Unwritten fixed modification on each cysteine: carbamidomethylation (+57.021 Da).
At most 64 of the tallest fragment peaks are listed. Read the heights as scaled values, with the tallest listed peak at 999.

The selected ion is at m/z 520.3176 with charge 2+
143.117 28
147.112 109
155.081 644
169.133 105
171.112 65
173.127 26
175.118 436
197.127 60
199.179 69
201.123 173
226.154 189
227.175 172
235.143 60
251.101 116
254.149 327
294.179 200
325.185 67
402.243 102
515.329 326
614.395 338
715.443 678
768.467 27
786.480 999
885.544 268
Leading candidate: GPVATVIVQR (almost certain)
Modifications: none | Explained intensity: 87% | Precursor neutral mass: 1038.621 Da | Order not fixed by the main ion series: G1-P2, V8-Q9
Identified fragments:
143.117 28 internal VA-CO
147.112 109 none
155.081 644 b2
169.133 105 internal PV-CO
171.112 65 internal VA
173.127 26 internal TV-CO
175.118 436 y1
197.127 60 internal PV
199.179 69 none
201.123 173 internal TV
226.154 189 a3
227.175 172 none
235.143 60 none
251.101 116 none
254.149 327 b3
294.179 200 none
325.185 67 b4
402.243 102 y3
515.329 326 y4
614.395 338 y5
715.443 678 y6
768.467 27 y7-H2O
786.480 999 y7
885.544 268 y8

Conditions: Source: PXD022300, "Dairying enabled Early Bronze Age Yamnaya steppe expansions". The digestion used trypsin. For these measurements the instrument was Q Exactive HF.